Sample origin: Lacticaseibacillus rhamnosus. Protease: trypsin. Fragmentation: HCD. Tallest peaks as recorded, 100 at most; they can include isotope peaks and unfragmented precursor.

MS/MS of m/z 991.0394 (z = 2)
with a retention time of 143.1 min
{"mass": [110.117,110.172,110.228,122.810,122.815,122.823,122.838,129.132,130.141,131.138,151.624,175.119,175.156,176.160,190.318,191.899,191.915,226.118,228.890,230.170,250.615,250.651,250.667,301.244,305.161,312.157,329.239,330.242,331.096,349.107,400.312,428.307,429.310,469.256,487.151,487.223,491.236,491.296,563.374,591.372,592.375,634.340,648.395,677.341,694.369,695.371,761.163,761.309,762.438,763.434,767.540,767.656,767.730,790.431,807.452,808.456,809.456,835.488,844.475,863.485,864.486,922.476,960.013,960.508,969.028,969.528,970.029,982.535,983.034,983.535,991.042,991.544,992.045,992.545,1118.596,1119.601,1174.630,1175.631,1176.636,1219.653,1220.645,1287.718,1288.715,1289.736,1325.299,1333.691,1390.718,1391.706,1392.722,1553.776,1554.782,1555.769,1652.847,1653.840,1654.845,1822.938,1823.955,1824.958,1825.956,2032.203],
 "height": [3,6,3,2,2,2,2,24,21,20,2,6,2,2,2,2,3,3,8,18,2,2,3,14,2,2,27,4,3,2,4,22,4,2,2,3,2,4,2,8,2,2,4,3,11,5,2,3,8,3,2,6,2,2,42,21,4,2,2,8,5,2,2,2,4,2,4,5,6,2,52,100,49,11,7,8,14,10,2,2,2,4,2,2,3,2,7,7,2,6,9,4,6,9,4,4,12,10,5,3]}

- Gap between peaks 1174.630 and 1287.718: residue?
  A residue mass of 113.084, that of leucine or isoleucine (L/I), matches the observed gap of 113.088.

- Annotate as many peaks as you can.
  175.119 y1, 469.256 y3, 694.369 y6, 807.452 y7, 922.476 y8, 1118.596 y10, 1219.653 y11, 1333.691 y12, 1390.718 y13, 1553.776 y14, 1652.847 y15, 329.239 b1, 428.307 b2, 591.372 b3, 648.395 b4, 762.438 b5, 863.485 b6, 1174.630 b9, 1287.718 b10, 305.161 y2-17, 677.341 y6-17, 790.431 y7-17, 301.244 a1, 400.312 a2, 563.374 a3, 835.488 a6, 982.535 prec-17^2+, 991.042 prec^2+, 226.118 int(PGA), 312.157 int(PVD), 230.170 intact tag, 129.132 reporter ion, 130.141 reporter ion, 131.138 reporter ion, 330.242 b1 13C, 429.310 b2 13C, 592.375 b3 13C, 695.371 y6 13C, 808.456 y7 13C, 809.456 y7 13C2, 864.486 b6 13C, 983.034 prec-17^2+ 13C, 983.535 prec-17^2+ 13C2, 991.544 prec^2+ 13C, 992.045 prec^2+ 13C2, 992.545 prec^2+ 13C3, 1119.601 y10 13C, 1175.631 b9 13C, 1176.636 b9 13C2, 1288.715 b10 13C, 1554.782 y14 13C, 1653.840 y15 13C, 1654.845 y15 13C2

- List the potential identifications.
  [TMT6plex]-VVYGNTPVDLPGAFFR (very strong)

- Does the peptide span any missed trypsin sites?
  Count: 0.

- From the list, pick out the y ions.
  y1, y3, y6, y7, y8, y10, y11, y12, y13, y14 and y15.

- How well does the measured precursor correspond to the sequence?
  We calculate m/z 991.0409, so the error is -1.5 ppm.

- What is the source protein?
  NAD-dependent succinate-semialdehyde dehydrogenase (CYJ91_13795, A0AAP8IXI7), residues 327 to 342 (other genes whose proteins hold it: 2).